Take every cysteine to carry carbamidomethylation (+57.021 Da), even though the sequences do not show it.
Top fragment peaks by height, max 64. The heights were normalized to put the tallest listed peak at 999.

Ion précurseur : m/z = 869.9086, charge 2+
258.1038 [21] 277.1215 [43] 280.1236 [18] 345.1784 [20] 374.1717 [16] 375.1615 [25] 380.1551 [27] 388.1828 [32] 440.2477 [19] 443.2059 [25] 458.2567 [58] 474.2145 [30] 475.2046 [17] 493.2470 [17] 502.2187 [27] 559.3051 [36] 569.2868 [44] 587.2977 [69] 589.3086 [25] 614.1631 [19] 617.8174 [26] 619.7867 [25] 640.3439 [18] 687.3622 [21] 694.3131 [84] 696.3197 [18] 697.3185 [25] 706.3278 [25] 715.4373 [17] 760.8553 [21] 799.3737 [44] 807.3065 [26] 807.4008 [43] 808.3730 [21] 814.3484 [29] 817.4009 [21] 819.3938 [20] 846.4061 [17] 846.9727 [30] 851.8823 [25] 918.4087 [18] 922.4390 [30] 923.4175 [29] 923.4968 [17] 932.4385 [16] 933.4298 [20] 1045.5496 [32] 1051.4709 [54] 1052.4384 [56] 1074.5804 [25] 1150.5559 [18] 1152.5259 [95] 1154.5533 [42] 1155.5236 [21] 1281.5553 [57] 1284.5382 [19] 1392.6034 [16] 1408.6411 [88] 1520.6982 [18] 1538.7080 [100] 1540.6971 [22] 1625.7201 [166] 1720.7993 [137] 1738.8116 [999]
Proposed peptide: LSEKETEDLMAWMR 0.99
PTMs: none | Elemental formula: C74H119N19O25S2 | Theoretical neutral mass: 1737.8066 Da | Intensity explained: 63% | Bond coverage: 8 of 13 | From protein: Heat shock protein 75 kDa, mitochondrial (Trap1, Q9CQN1) | Position in protein: 576-589 | Observed mass: 1737.803 Da | Order taken from the database: E3-K4, M10-R14
Annotated peaks:
| m/z | ion |
|---|---|
| 345.18 | internal SEK |
| 440.25 | b4-H2O+ |
| 458.26 | b4+ |
| 475.20 | y3-NH3+ |
| 559.31 | a5+ |
| 569.29 | b5-H2O+ |
| 587.30 | b5+ |
| 694.31 | y5+ |
| 696.32 | y11-H2O++ |
| 760.86 | y12-H2O++ |
| 799.37 | b7-H2O+ |
| 807.40 | y6+ |
| 817.40 | b7+ |
| 922.44 | y7+ |
| 932.44 | b8+ |
| 1051.47 | y8+ |
| 1152.53 | y9+ |
| 1281.56 | y10+ |
| 1392.60 | y11-NH3+ |
| 1520.70 | y12-H2O+ |
| 1538.71 | y12+ |
| 1625.72 | y13+ |
| 1738.81 | precursor+ |

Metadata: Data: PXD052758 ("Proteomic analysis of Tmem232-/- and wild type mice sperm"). Origin (species): Mus musculus. Proteolytic enzyme: trypsin. Analysis was carried out on timsTOF Pro. Fragment peaks have been charge-reduced to 1+ wherever their charge could be determined.